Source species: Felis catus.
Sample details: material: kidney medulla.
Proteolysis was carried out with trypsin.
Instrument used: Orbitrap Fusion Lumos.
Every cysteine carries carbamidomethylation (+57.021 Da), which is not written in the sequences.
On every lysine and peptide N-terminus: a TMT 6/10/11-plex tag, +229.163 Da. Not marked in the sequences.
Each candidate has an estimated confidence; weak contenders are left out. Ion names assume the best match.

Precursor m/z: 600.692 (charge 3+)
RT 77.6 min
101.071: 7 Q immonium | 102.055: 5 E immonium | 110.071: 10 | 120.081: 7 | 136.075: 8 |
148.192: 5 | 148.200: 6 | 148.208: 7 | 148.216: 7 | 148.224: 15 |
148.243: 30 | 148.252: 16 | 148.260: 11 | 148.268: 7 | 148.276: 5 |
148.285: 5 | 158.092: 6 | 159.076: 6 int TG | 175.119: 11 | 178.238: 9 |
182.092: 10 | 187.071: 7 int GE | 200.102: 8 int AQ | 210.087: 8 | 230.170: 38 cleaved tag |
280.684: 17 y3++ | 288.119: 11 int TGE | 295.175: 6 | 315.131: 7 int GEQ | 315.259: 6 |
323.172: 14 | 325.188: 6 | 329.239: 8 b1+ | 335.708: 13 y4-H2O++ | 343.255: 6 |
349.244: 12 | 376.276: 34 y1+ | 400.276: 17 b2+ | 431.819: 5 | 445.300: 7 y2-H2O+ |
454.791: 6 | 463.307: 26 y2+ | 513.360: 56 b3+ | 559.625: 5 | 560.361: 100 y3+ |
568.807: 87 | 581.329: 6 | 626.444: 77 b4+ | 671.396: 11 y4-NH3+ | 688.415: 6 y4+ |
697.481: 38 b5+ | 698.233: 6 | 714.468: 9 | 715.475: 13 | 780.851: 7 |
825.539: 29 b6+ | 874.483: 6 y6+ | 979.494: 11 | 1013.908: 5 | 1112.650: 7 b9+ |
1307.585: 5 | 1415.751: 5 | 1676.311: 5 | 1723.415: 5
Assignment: VALIAQTGEQPSK (prob. 99%)
Mods: only the fixed ones; Elemental formula: C74[13C]8H140N18[15N]2O24; Intensity explained: 57%; Cleavages seen: 11 of 12; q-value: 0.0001; Taxon: Felis catus; Observed mass: 1799.054 Da; Residues the ladder does not order: G8-E9